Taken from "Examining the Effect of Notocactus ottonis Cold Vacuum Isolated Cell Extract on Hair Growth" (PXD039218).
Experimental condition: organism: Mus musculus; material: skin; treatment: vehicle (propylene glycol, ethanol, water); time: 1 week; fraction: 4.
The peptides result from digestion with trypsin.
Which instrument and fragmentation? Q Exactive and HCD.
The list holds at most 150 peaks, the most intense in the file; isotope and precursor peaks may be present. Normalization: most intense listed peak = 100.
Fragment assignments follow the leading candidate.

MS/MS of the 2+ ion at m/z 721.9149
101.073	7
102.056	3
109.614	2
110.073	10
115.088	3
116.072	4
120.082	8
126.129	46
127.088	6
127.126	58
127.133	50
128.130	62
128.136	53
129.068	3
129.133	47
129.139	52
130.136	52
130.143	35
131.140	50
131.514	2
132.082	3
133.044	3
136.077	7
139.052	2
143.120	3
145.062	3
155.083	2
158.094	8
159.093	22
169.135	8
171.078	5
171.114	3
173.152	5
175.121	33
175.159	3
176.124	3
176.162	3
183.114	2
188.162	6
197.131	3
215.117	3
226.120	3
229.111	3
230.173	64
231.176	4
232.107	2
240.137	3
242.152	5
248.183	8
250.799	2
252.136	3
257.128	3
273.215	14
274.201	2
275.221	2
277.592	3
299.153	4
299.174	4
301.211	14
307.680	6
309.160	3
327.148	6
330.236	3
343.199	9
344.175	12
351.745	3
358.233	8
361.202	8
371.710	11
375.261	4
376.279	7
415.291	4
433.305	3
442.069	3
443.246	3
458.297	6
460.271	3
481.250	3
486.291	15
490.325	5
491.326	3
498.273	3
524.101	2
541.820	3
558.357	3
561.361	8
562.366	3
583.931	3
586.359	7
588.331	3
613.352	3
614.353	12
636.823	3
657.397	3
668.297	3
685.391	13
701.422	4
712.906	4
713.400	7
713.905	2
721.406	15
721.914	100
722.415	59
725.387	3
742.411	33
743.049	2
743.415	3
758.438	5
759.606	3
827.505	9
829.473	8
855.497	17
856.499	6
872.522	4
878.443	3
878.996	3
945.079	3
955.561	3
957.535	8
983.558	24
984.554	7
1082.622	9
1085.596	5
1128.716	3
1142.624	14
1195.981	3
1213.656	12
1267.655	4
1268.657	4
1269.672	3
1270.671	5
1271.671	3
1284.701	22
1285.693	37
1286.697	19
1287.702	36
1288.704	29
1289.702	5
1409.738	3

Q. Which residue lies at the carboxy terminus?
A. R (arginine).

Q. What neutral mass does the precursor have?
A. Using (m/z − 1.00728) × 2, the mass is 1441.815 Da.

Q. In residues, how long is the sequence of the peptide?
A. 11 amino acid residues.

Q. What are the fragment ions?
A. 101.073 = immonium Q; 126.129 = reporter; 127.126 = reporter; 127.133 = reporter; 128.130 = reporter; 128.136 = reporter; 129.068 = int. AG; 129.133 = reporter; 129.139 = reporter; 130.136 = reporter; 130.143 = reporter; 131.140 = reporter; 143.120 = int. GL-CO; 158.094 = y1-NH3; 159.093 = immonium W; 171.114 = int. GL; 175.121 = y1; 176.124 = y1 iso1; 230.173 = intact tag; 231.176 = intact tag iso1; 242.152 = int. LQ; 257.128 = int. QQ; 273.215 = a1; 299.174 = int. GLQ; 301.211 = b1; 330.236 = a2; 344.175 = y2-NH3; 358.233 = b2; 361.202 = y2; 443.246 = y3-NH3; 458.297 = a3; 460.271 = y3; 486.291 = b3; 586.359 = a4; 588.331 = y4; 614.353 = b4; 657.397 = a5; 685.391 = b5; 701.422 = y5; 712.906 = prec-H2O(2+); 713.400 = prec-NH3(2+); 713.905 = prec-NH3(2+) iso1; 721.914 = prec(2+); 722.415 = prec(2+) iso1; 725.387 = b6-NH3; 742.411 = b6; 743.415 = b6 iso1; 758.438 = y6; 827.505 = a7; 829.473 = y7; 855.497 = b7; 856.499 = b7 iso1; 955.561 = a8; 957.535 = y8; 983.558 = b8; 984.554 = b8 iso1; 1082.622 = b9; 1085.596 = y9; 1142.624 = y10

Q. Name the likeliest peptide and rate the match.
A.
#1 (tmt)-AGQQAGLQVWR (0.99)

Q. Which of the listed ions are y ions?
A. y1, y2, y3, y4, y5, y6, y7, y8, y9 and y10.

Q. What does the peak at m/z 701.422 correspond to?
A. The ion at m/z 701.422 is y5, corresponding to the last 5 residues (LQVWR), charge 1+.

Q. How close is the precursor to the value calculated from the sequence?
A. By calculation the m/z is 721.9069, which means an error of +11.1 ppm.